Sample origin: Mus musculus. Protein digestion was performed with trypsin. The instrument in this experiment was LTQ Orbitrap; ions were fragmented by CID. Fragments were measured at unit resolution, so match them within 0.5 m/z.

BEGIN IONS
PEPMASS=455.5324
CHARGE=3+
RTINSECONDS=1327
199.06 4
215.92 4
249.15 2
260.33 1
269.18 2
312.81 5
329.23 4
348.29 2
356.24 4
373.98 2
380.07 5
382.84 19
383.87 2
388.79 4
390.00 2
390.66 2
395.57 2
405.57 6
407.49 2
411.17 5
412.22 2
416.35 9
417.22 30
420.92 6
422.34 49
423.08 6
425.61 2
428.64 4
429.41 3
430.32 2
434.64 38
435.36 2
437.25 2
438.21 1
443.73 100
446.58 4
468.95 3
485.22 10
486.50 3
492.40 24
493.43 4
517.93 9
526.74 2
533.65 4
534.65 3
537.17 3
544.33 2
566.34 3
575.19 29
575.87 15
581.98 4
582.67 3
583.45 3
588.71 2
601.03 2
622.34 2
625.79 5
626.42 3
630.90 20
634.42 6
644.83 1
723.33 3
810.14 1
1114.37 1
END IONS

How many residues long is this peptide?
It contains 12 residues.

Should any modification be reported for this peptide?
Yes. Modification list: phosphorylation on S8.

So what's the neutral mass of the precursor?
The value is 1363.575 Da, the product of (m/z − 1.00728) and 3.

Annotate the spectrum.
y4 = 485.22, y6 = 723.33, y9++ = 517.93, y10++ = 575.19, y11++ = 625.79, y9-H3PO4++ = 468.95, b2-NH3 = 199.06, b5-H2O = 537.17

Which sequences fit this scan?
NTDSHSAS[+79.9663]PQLK (90%); else NTDSHS[+79.9663]ASPQLK (5%)
Positional isomers that this scan does not fully resolve.

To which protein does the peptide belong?
DNA topoisomerase 2-binding protein 1 (Topbp1, Q6ZQF0), residues 883 to 894.

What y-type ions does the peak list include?
y4, y6, y9, y10 and y11.

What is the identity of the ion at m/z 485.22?
It is y4 at m/z 485.22: the last 4 residues (PQLK), charge 1+.

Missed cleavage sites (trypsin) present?
Count: 0.